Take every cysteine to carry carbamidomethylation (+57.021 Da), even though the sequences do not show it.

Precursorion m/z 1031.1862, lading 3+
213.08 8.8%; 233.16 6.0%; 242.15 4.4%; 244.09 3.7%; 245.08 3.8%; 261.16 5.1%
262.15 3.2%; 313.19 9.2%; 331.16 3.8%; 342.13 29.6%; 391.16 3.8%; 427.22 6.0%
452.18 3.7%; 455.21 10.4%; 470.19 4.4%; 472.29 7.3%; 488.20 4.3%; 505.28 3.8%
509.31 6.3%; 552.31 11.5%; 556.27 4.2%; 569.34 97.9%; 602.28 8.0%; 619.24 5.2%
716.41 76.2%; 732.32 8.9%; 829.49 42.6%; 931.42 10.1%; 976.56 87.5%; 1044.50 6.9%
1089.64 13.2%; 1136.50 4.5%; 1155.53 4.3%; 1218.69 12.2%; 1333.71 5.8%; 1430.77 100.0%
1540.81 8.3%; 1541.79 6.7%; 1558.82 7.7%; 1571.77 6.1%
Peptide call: GSDVEMLQALQDFVQPDEIFIFPPISR - very strong, 99%
Formula: C141H215N33O43S
Theoretical neutral mass: 3090.5372 Da
Matched intensity: 93%
Bond coverage: 16 of 26
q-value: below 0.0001
Protein: Adenylate cyclase type 9 (A0A3Q0KJS6)
Protein positions: 757-783
Organism: Schistosoma mansoni
Precursor neutral mass: 3090.537 Da
Order not shown by the fragments: G1-E5, Q8-A9, Q11-V14, P24-I25, S26-R27
Annotated peaks:
262.15 y2
472.29 y4
569.34 y5
716.41 y6
829.49 y7
976.56 y8
1089.64 y9
1218.69 y10
1333.71 y11
1430.77 y12
1558.82 y13
488.20 b5
619.24 b6
732.32 b7
931.42 b9
1044.50 b10
552.31 y5-17
1540.81 y13-18
1541.79 y13-17
470.19 b5-18
1155.53 b11-17
233.16 int. IF-28
242.15 int. LQ
244.09 int. QD
245.08 int. DE
261.16 int. IF
313.19 int. LQA
342.13 int. PDE
391.16 int. QDF
455.21 int. PDEI
505.28 int. FIFP
602.28 int. PDEIF

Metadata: Material from Schistosoma mansoni was analysed. Experimental condition: material: esophageal fragment; time: adult, 45 days after mouse infection. The proteins were cleaved with trypsin.